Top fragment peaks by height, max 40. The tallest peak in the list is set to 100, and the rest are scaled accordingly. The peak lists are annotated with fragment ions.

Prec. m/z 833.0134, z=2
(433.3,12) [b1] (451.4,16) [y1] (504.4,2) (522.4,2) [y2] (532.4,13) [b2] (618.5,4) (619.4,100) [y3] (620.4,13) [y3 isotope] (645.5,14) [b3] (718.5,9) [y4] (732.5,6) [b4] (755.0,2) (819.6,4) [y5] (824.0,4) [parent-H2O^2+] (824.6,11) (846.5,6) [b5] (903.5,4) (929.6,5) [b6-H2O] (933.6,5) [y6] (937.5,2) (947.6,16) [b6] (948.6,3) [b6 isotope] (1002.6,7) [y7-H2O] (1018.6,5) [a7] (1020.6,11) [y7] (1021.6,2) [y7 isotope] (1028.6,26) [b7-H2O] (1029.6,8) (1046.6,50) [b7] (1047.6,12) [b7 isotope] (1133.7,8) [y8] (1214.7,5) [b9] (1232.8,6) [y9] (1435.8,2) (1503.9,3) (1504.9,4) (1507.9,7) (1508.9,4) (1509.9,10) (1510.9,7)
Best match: [TMTpro]-QVLSNTVPAK[TMTpro]
Confidence in the match: 0.99
PTMs: a TMTpro tag on the N-terminus and a TMTpro tag on K10
Formula: C62[13C]14H131N15[15N]4O21
From protein: Kappa-casein (CSN3, P02668)
Species: Bos taurus
Order taken from the database: none

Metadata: Organism(s): Homo sapiens. The sample: strain: HEK293; material: streptavidin pulldown of cell lysate; extract: biotinylated proteins (BASU proximity labelling, streptavidin enrichment); mixed conditions: ZIKV sfRNA-BoxB or control RNA motif, Zika virus or mock infection. Proteins were digested with trypsin. Instrument used: Q Exactive HF. Fragmentation used: CID. Fragments were measured at unit resolution, so match them within 0.5 m/z.